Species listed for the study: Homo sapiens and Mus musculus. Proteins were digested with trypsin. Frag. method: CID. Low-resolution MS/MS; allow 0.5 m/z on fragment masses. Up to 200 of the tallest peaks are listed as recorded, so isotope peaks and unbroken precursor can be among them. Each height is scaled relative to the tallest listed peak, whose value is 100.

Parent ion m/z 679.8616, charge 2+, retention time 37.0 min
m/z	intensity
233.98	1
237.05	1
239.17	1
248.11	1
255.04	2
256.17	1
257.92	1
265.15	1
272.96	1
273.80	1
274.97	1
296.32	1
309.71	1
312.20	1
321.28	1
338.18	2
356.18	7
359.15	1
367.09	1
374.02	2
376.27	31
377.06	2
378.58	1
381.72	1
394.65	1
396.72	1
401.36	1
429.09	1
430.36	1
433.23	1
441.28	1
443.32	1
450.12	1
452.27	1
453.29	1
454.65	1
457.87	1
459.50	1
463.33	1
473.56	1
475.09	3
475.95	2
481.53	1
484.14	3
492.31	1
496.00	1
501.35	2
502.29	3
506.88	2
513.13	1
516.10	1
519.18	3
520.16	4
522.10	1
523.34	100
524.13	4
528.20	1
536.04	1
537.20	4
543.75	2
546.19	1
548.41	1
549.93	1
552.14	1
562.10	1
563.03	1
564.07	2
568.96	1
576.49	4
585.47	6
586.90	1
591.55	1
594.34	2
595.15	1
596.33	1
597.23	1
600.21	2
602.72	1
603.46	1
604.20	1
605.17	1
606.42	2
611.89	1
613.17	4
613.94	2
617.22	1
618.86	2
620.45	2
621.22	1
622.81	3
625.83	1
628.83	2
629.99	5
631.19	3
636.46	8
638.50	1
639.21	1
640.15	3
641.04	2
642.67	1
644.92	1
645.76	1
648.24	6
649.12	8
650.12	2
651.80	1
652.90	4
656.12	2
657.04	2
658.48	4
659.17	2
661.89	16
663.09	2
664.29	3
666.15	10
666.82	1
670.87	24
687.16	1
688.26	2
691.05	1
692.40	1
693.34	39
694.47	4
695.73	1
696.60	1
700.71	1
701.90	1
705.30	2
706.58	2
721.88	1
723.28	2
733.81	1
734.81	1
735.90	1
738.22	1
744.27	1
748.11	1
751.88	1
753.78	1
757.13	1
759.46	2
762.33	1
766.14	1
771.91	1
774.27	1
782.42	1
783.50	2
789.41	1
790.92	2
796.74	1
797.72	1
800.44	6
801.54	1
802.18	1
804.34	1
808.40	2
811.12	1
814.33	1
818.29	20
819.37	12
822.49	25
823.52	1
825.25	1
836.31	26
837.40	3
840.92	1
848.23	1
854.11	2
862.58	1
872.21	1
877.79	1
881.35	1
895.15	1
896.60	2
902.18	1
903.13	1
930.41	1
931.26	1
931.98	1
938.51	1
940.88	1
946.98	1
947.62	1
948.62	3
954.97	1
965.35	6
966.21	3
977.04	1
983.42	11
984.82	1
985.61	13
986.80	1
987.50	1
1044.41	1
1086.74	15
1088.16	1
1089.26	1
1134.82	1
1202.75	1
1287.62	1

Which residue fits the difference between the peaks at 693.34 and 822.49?
A residue mass of 129.04, that of glutamate (E), matches the observed gap of 129.15.

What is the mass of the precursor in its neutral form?
Multiplying (m/z − 1.00728) by 2 gives a neutral mass of 1357.709 Da.

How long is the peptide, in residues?
It has 10 residues.

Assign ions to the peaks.
376.27: y1
523.34: y2
636.46: y3
693.34: y4
822.49: y5
985.61: y6
1086.74: y7
622.81: y9 2+
374.02: b4
537.20: b5
666.15: b6
723.28: b7
836.31: b8
983.42: b9
356.18: b4-H2O
519.18: b5-H2O
520.16: b5-NH3
648.24: b6-H2O
649.12: b6-NH3
818.29: b8-H2O
965.35: b9-H2O
808.40: a8
670.87: precursor-H2O 2+
650.12: b6-NH3 isotope
694.47: y4 isotope
823.52: y5 isotope
837.40: b8 isotope
966.21: b9-H2O isotope
986.80: y6 isotope

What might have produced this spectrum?
NGTTYEGIFK[TMT6plex] (confidence 99%)

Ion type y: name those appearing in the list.
y1, y2, y3, y4, y5, y6, y7 and y9.

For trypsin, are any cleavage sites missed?
Count: 0.

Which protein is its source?
Ataxin-2-like protein (ATXN2L, Q8WWM7, Homo sapiens), residues 141 to 150; the same sequence is also encoded elsewhere (other genes: 1).

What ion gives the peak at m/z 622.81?
It is y9 2+ at m/z 622.81: the last 9 residues (GTTYEGIFK), charge 2+.